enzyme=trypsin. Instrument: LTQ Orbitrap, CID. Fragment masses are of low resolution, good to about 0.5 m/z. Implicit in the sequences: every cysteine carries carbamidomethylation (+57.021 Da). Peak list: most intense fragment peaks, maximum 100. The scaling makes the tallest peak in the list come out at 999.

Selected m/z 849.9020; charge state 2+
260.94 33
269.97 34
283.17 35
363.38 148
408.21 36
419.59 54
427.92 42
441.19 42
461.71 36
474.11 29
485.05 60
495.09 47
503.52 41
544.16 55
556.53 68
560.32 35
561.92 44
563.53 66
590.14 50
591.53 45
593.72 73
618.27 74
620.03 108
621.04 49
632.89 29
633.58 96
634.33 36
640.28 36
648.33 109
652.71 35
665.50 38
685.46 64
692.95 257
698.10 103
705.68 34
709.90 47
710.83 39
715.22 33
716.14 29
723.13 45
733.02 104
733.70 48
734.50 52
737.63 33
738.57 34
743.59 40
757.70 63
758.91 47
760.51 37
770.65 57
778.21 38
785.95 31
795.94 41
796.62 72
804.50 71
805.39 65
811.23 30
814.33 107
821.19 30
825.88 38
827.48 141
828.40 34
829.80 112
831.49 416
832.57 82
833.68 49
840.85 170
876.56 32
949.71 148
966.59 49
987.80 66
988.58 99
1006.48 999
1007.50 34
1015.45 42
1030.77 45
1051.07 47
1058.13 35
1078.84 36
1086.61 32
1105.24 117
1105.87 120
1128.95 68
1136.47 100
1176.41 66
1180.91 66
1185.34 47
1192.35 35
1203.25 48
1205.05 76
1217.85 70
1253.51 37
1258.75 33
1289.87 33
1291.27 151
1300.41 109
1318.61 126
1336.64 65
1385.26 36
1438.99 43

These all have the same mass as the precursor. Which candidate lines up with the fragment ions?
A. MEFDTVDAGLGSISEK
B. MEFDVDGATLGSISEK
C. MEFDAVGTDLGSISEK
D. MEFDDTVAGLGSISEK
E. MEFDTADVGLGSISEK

C
Per candidate, the matched b and y ions number 13 for A, 13 for B, 17 for C, 12 for D and 12 for E.

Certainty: 99%
Explained peaks: [(260.94, "b2"), (495.09, "a4"), (620.03, "y6"), (621.04, "y6+i"), (692.95, "b6"), (715.22, "y7-H2O"), (733.02, "y7"), (840.85, "p-H2O²⁺"), (1006.48, "y10"), (1007.50, "y10+i"), (1105.24, "y11"), (1136.47, "b11"), (1176.41, "y12"), (1291.27, "y13"), (1318.61, "b13-H2O")]